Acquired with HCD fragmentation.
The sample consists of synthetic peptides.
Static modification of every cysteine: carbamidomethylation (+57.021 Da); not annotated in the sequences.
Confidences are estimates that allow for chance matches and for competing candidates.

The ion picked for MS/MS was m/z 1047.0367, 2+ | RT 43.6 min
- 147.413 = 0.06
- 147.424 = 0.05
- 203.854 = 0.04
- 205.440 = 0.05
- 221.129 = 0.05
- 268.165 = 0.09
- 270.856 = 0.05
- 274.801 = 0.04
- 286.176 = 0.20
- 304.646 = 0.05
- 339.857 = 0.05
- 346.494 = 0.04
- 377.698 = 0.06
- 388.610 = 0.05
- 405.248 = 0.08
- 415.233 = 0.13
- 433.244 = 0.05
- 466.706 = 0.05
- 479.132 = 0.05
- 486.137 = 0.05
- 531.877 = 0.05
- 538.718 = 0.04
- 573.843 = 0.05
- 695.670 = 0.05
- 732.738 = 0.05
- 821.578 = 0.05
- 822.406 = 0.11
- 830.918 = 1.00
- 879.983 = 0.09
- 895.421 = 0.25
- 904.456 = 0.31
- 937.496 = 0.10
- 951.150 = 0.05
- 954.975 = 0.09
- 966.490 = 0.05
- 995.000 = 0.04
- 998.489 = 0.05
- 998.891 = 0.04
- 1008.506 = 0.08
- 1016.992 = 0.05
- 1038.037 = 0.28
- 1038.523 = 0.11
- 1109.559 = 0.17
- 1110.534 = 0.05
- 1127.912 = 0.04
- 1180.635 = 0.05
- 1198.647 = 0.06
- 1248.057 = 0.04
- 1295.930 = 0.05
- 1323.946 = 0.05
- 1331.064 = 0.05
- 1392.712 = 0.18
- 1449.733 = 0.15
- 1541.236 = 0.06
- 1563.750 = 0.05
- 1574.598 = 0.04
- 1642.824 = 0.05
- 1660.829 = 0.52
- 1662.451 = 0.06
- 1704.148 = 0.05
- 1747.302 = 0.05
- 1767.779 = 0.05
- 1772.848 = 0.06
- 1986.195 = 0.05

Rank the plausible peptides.
LATFPNGPSVTLPHQVVDNS - very strong

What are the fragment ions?
895.421 = y8; 1008.506 = y9; 1109.559 = y10; 1392.712 = y13; 1449.733 = y14; 1660.829 = y16; 830.918 = y16 2+; 904.456 = y17 2+; 954.975 = y18 2+; 286.176 = b3; 433.244 = b4; 1198.647 = b12; 879.983 = b17 2+; 937.496 = b18 2+; 1642.824 = y16-H2O; 822.406 = y16-NH3 2+; 268.165 = b3-H2O; 415.233 = b4-H2O; 1180.635 = b12-H2O; 405.248 = a4; 1038.037 = precursor-H2O 2+; 1038.523 = precursor-NH3 2+

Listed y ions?
y8, y9, y10, y13, y14, y16, y17 and y18.

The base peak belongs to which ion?
m/z: 830.918 | Ion: y16 2+ | Description: the last 16 residues (PNGPSVTLPHQVVDNS), charge 2+

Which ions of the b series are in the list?
b3, b4, b12, b17 and b18.

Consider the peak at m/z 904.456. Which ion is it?
At m/z 904.456 the ion is y17 2+, which denotes the last 17 residues (FPNGPSVTLPHQVVDNS), charge 2+.